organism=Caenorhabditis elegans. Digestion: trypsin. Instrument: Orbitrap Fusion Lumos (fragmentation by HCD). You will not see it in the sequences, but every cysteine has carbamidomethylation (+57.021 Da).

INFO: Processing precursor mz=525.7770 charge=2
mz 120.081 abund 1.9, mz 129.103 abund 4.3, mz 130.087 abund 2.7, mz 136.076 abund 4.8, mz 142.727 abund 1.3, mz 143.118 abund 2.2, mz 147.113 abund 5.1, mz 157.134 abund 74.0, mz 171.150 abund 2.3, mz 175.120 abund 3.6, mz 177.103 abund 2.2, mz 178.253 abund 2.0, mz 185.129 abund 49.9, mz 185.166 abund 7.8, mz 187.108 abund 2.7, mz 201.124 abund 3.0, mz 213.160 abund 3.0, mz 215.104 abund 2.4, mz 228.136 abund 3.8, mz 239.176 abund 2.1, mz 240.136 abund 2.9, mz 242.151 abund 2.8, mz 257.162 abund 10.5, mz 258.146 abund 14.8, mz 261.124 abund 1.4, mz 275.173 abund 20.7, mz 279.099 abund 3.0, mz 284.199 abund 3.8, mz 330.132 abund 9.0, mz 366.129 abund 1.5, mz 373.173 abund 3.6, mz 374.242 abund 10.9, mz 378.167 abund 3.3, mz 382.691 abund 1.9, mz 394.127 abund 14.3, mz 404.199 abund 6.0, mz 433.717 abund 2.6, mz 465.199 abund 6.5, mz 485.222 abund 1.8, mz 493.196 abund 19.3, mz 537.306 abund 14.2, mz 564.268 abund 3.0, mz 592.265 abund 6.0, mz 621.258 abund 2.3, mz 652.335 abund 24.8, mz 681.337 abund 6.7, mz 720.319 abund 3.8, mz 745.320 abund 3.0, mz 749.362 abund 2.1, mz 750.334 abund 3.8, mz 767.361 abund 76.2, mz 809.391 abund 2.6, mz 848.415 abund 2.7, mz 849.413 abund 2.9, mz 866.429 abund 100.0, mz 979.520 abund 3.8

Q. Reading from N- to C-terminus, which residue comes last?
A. Lysine (K).

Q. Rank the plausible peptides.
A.
* ALVDDYVQK (very high)

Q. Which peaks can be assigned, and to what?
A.
147.113 → y1 +K
275.173 → y2 +Q
374.242 → y3 +V
537.306 → y4 +Y
652.335 → y5 +D
767.361 → y6 +D
866.429 → y7 +V
433.717 → y7^2+
979.520 → y8 +L
185.129 → b2 +AL
284.199 → b3 +V
129.103 → y1-H2O
130.087 → y1-NH3
257.162 → y2-H2O
258.146 → y2-NH3
750.334 → y6-NH3
848.415 → y7-H2O
157.134 → a2
185.166 → int LV-CO
187.108 → int VD-CO
213.160 → int LV
215.104 → int VD
228.136 → int VQ
279.099 → int DY
330.132 → int VDD
378.167 → int DYV
394.127 → int DDY
493.196 → int VDDY
136.076 → imm. Y
849.413 → y7-H2O isotope

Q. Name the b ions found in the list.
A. b2 and b3.

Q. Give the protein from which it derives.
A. Probable replication factor A 73 kDa subunit (rpa-1, Q19537), residues 405 to 413.

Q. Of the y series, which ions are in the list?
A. y1, y2, y3, y4, y5, y6, y7 and y8.